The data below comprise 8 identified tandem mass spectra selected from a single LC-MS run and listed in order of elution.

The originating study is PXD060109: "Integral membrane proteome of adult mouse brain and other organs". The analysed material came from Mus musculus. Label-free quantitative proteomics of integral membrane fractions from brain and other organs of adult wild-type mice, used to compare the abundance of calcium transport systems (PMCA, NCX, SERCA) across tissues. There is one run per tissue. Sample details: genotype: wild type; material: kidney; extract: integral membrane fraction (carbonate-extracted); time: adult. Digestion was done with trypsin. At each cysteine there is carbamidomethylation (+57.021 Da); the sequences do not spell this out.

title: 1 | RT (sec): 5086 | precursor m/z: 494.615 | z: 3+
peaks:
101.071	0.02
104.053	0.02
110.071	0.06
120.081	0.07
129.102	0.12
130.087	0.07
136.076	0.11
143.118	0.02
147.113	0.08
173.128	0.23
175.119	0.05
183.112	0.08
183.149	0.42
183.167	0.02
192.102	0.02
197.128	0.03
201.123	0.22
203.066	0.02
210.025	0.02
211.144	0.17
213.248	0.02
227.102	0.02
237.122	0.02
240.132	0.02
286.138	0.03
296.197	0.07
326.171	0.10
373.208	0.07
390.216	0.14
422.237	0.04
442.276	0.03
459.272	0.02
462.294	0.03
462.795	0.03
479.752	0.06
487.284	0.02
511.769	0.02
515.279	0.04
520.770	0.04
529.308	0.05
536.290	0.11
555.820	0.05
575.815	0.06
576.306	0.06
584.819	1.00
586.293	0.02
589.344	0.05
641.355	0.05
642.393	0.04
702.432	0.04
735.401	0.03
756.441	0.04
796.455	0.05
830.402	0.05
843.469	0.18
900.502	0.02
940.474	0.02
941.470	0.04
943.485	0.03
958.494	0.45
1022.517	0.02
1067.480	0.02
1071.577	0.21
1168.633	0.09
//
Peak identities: 129.102 [y1-H2O], 130.087 [y1-NH3], 147.113 [y1], 173.128 [a2], 183.112 [b2-H2O], 183.149 [internal-IP-CO], 201.123 [b2], 203.066 [internal-DS], 211.144 [internal-IP], 227.102 [internal-PE], 296.197 [b3-H2O], 326.171 [internal-PLD], 373.208 [y3], 390.216 [y10+++], 422.237 [y7++], 479.752 [y8++], 529.308 [y4], 536.290 [y9++], 575.815 [y10-H2O++], 576.306 [y10-NH3++], 584.819 [y10++], 641.355 [y11++], 642.393 [y5], 756.441 [y6], 843.469 [y7], 941.470 [y8-NH3], 958.494 [y8], 1071.577 [y9], 1168.633 [y10]
Candidate: ISIPLDSNLRPEK
Confidence: very high
Calculated mass: 1480.8249 Da | Explained intensity: 79% | Neutral mass: 1480.823 Da | Residues whose order the peaks leave open: I1-S2, P11-E12

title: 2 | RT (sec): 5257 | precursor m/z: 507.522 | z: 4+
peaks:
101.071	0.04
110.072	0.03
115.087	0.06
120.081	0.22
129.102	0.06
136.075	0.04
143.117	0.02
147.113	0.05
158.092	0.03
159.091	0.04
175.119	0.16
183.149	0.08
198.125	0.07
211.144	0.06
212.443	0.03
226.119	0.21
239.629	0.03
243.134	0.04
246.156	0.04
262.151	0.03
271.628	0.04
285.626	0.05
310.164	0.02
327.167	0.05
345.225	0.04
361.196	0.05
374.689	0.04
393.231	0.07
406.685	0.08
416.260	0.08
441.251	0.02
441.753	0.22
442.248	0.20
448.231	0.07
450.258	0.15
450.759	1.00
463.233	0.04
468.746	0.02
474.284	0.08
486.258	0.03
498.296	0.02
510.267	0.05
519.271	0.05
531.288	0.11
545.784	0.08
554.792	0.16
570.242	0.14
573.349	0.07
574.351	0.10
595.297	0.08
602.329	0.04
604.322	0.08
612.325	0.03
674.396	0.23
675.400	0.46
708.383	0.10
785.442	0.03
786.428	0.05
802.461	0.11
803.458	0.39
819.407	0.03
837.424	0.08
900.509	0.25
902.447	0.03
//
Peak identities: 110.072 [immonium H], 120.081 [immonium F], 158.092 [y1-NH3], 175.119 [y1], 246.156 [y2], 345.225 [y3], 416.260 [y4], 468.746 [b8++], 486.258 [y14+++], 510.267 [b9-H2O++], 519.271 [b9++], 531.288 [y5], 545.784 [b10-H2O++], 554.792 [b10++], 602.329 [y6], 604.322 [b11++], 708.383 [b6], 819.407 [b7-H2O], 837.424 [b7]
Candidate: VVDTRHEVTAVFAADAVAR
Confidence: very high
Calculated mass: 2026.0596 Da | Explained intensity: 22% | Neutral mass: 2026.059 Da | Residues whose order the peaks leave open: V1-R5, F12-A13
Probably co-isolated: IPQTVLWR [z=2] - 211.144 [b2], 361.196 [y2], 474.284 [y3], 573.349 [y4], 674.396 [y5], 802.461 [y6]

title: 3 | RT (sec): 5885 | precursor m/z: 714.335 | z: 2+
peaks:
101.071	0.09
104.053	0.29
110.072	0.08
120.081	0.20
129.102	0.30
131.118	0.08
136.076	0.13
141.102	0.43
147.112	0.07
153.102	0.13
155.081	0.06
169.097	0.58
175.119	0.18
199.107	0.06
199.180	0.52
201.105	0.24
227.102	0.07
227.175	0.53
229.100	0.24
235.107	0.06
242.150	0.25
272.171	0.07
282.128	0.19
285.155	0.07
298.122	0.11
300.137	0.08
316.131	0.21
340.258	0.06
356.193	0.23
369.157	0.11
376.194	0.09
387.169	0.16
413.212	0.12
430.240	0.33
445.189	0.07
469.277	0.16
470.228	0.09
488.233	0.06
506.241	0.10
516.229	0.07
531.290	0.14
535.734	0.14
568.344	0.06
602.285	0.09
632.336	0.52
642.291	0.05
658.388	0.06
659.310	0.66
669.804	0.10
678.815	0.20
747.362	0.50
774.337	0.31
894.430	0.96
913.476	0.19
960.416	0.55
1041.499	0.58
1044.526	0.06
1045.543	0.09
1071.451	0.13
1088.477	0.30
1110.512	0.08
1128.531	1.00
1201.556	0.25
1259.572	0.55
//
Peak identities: 104.053 [immonium M], 120.081 [immonium F], 141.102 [a2], 169.097 [b2], 175.119 [y1], 199.107 [internal-TP], 201.105 [internal-PM-CO], 229.100 [internal-PM], 235.107 [internal-SF], 282.128 [b3-H2O], 298.122 [internal-PMS-H2O], 300.137 [b3], 316.131 [internal-PMS], 369.157 [b4-H2O], 387.169 [b4], 413.212 [y4-NH3], 430.240 [y4], 516.229 [b5-H2O], 531.290 [y5], 632.336 [y6], 669.804 [y12-H2O++], 678.815 [y12++], 747.362 [y7], 894.430 [y8], 1041.499 [y9], 1110.512 [y10-H2O], 1128.531 [y10], 1259.572 [y11]
Candidate: APMSFFDTTPTGR
Confidence: very high
Calculated mass: 1426.6551 Da | Explained intensity: 57% | Neutral mass: 1426.655 Da | Residues whose order the peaks leave open: P10-G12

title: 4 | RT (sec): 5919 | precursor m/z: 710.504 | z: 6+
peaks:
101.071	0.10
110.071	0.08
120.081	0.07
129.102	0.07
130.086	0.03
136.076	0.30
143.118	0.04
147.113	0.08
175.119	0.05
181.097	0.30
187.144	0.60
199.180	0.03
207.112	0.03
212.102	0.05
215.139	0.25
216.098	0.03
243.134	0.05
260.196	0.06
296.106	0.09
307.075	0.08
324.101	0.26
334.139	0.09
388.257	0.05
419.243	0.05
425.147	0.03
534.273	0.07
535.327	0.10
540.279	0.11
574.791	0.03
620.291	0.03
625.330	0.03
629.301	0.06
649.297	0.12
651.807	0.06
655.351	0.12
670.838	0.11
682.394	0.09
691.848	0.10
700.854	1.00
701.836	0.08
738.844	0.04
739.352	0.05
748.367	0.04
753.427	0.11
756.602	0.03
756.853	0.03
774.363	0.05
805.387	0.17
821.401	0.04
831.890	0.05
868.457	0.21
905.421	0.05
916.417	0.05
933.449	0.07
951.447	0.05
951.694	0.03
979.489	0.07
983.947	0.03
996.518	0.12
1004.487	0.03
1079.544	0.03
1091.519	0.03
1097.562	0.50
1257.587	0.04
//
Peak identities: 101.071 [immonium Q], 110.071 [immonium H], 175.119 [y1], 187.144 [a2], 215.139 [b2], 419.243 [y3], 534.273 [y4], 649.297 [y5], 651.807 [y12++], 748.367 [y6], 805.387 [y7], 916.417 [y8-NH3], 933.449 [y8], 1004.487 [y9], 1091.519 [y10]
Candidate: TLIEDDEGKEHWVHAEDLSTLRPM(+15.99)HPNSAQGVDDMIR
Confidence: high
Calculated mass: 4256.9855 Da | Explained intensity: 26% | Neutral mass: 4256.980 Da | Residues whose order the peaks leave open: T1-L2, I3-H25, P26-N27, M35-I36
Probably co-isolated: YCTQDAFFQIK [z=2] - 147.113 [y1], 260.196 [y2], 324.101 [b2], 388.257 [y3], 425.147 [b3], 535.327 [y4], 682.394 [y5], 753.427 [y6], 868.457 [y7], 996.518 [y8], 1097.562 [y9], 1257.587 [y10]

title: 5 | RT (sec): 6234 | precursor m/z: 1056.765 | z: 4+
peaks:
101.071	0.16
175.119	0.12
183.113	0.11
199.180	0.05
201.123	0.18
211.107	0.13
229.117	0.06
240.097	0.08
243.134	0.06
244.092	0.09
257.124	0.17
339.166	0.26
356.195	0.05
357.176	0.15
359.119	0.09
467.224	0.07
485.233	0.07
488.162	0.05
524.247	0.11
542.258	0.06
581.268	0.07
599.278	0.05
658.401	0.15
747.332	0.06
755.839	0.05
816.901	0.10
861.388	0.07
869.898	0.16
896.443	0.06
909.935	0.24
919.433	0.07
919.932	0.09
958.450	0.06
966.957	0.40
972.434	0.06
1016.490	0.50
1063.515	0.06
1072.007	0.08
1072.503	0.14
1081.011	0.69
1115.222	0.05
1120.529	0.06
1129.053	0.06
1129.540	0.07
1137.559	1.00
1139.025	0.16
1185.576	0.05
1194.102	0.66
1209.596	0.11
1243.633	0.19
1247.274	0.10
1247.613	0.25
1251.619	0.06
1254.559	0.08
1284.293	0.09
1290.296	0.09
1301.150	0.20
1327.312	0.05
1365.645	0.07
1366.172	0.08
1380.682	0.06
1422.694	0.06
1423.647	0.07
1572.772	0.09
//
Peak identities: 101.071 [immonium Q], 175.119 [y1], 201.123 [a2], 211.107 [b2-H2O], 229.117 [b2], 243.134 [internal-LE], 244.092 [internal-EN], 257.124 [internal-QQ], 339.166 [b3-H2O], 356.195 [internal-VQQ], 357.176 [b3], 359.119 [internal-NED], 467.224 [b4-H2O], 485.233 [b4], 488.162 [internal-ENED], 524.247 [b5-H2O], 542.258 [b5], 581.268 [b6-H2O], 599.278 [b6], 658.401 [y5], 816.901 [y13++], 861.388 [b17-NH3++], 869.898 [b17++], 909.935 [y15++], 919.433 [b18++], 919.932 [b18++ isotope], 958.450 [y16-NH3++], 966.957 [y16++], 1016.490 [y17++], 1063.515 [b11-H2O], 1072.007 [y18-H2O++], 1072.503 [y18-NH3++], 1081.011 [y18++], 1120.529 [b12-H2O], 1129.053 [y19-NH3++], 1137.559 [y19++], 1185.576 [y20-NH3++], 1194.102 [y20++], 1243.633 [y21++], 1247.274 [y34+++], 1247.613 [y34+++ isotope], 1251.619 [b13], 1301.150 [y22++], 1365.645 [y23++], 1380.682 [b14], 1422.694 [y24++]
Candidate: EVQQGGPADKAGLENEDVIIEVNGENVQEEPYDRVVER
Confidence: very high
Calculated mass: 4223.0255 Da | Explained intensity: 84% | Neutral mass: 4223.031 Da | Residues whose order the peaks leave open: E1-V2, P7-L13, G24-E25, N26-D33, R34-E37

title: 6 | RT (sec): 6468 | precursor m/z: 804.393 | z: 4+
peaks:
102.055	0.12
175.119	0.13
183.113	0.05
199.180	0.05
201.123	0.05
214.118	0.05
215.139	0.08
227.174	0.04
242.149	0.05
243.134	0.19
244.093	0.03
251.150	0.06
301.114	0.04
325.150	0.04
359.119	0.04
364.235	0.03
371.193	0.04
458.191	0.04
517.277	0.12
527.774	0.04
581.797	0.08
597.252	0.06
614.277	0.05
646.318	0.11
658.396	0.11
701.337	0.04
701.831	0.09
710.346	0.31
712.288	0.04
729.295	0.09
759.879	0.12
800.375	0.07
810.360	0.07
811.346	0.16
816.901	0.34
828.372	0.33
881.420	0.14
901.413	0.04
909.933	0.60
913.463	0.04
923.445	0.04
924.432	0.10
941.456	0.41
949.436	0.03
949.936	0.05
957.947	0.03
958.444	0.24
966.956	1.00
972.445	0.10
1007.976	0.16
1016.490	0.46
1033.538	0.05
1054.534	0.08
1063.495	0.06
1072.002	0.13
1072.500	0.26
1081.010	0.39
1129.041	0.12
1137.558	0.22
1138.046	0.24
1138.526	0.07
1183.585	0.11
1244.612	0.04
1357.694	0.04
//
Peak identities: 102.055 [immonium E], 175.119 [y1], 199.180 [internal-II-CO], 214.118 [internal-VN], 215.139 [internal-LE-CO], 227.174 [internal-II], 242.149 [b3], 243.134 [internal-LE], 244.093 [internal-EN], 301.114 [internal-NGE], 359.119 [internal-NED], 371.193 [b4], 458.191 [internal-NEDV], 517.277 [y8++], 581.797 [y9++], 597.252 [b6-NH3], 614.277 [b6], 646.318 [y10++], 658.396 [y5], 701.337 [y11-H2O++], 701.831 [y11-NH3++], 710.346 [y11++], 759.879 [y12++], 800.375 [a8], 810.360 [b8-H2O], 811.346 [b8-NH3], 816.901 [y13++], 828.372 [b8], 881.420 [y14++], 901.413 [y15-NH3++], 909.933 [y15++], 913.463 [a9], 923.445 [b9-H2O], 924.432 [b9-NH3], 941.456 [b9], 957.947 [y16-H2O++], 958.444 [y16-NH3++], 966.956 [y16++], 1007.976 [y17-NH3++], 1016.490 [y17++], 1033.538 [y8], 1054.534 [b10], 1072.002 [y18-H2O++], 1072.500 [y18-NH3++], 1081.010 [y18++], 1129.041 [y19-NH3++], 1137.558 [y19++], 1183.585 [b11]
Candidate: AGLENEDVIIEVNGENVQEEPYDRVVER
Confidence: very high
Calculated mass: 3213.5426 Da | Explained intensity: 88% | Neutral mass: 3213.543 Da | Residues whose order the peaks leave open: A1-L3, N5-E6, D7-V8, P21-D23, R24-E27

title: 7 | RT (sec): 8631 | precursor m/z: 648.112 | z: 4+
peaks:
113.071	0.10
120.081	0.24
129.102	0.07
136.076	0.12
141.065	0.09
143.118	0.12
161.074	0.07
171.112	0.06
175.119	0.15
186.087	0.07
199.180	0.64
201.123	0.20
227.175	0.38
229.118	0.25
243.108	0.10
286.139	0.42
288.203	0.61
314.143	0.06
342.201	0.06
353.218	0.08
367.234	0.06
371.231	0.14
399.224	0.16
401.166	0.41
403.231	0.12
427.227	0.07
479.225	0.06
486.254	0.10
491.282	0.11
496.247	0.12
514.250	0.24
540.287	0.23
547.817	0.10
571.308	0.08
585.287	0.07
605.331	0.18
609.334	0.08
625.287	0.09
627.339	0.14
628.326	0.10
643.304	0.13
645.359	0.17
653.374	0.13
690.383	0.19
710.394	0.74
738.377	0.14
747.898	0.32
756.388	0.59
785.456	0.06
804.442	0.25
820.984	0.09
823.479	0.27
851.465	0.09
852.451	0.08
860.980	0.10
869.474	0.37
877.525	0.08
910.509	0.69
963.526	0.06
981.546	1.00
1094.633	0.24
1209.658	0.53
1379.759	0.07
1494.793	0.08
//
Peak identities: 143.118 [internal-GI-CO], 171.112 [internal-GI], 175.119 [y1], 186.087 [internal-GQ], 199.180 [a2], 201.123 [internal-SI], 227.175 [b2], 229.118 [internal-ID], 243.108 [internal-GGQ], 286.139 [internal-IDG], 288.203 [y2], 342.201 [internal-IID], 371.231 [internal-SIGL], 399.224 [internal-IIDG], 401.166 [internal-DGID], 403.231 [y3], 491.282 [y9++], 540.287 [y4], 547.817 [y10++], 571.308 [b6], 605.331 [y11++], 628.326 [b7], 653.374 [y5], 690.383 [y13++], 710.394 [y6], 738.377 [b8-H2O], 747.898 [y14++], 756.388 [b8], 804.442 [y15++], 823.479 [y7], 851.465 [b9-H2O], 852.451 [b9-NH3], 860.980 [y16++], 869.474 [b9], 910.509 [y8], 963.526 [y9-H2O], 981.546 [y9], 1094.633 [y10], 1209.658 [y11], 1379.759 [y13], 1494.793 [y14]
Candidate: ILESAGGQIIIDGIDIASIGLHDLR
Confidence: very high
Calculated mass: 2588.4174 Da | Explained intensity: 82% | Neutral mass: 2588.419 Da | Residues whose order the peaks leave open: E3-G6, G13-I14

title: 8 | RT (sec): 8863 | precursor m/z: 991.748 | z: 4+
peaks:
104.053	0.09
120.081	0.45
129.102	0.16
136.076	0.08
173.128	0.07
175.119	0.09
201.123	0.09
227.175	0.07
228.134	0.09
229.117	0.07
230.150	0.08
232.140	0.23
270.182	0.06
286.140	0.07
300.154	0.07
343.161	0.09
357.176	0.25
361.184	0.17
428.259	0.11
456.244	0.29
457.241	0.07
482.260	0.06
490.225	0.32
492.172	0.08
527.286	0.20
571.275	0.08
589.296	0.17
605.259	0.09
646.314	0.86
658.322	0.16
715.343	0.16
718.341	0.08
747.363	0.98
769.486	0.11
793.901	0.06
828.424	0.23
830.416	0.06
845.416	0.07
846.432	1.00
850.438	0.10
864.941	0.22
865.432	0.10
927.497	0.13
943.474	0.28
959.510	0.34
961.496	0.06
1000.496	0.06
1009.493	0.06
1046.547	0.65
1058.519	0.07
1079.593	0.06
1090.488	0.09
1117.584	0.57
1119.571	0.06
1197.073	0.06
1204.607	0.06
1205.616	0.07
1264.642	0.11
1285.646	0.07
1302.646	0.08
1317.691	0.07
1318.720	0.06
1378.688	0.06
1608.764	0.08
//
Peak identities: 104.053 [immonium M], 120.081 [immonium F], 173.128 [internal-SI-CO], 175.119 [y1], 201.123 [internal-SI], 227.175 [internal-IL], 228.134 [internal-GVA], 229.117 [internal-DI], 232.140 [y2], 270.182 [internal-IGV], 286.140 [internal-DIG], 300.154 [b3], 357.176 [b4], 361.184 [y3], 456.244 [b5], 490.225 [y4], 492.172 [internal-DDNF], 527.286 [b6], 589.296 [y5], 646.314 [y6], 658.322 [b7], 715.343 [b8], 747.363 [y7], 828.424 [b9], 846.432 [y8], 850.438 [b18++], 927.497 [b10], 943.474 [b20++], 959.510 [y9], 1046.547 [y10], 1117.584 [y11], 1264.642 [y12], 1285.646 [b14], 1378.688 [y13], 1608.764 [y15]
Candidate: ADIGVAMGIVGSDVSKQAADMILLDDNFASIVTGVEEGR
Confidence: very high
Calculated mass: 3962.9605 Da | Explained intensity: 78% | Neutral mass: 3962.963 Da | Residues whose order the peaks leave open: A1-I3, G11-V14, S15-A18, A19-D20, M21-L24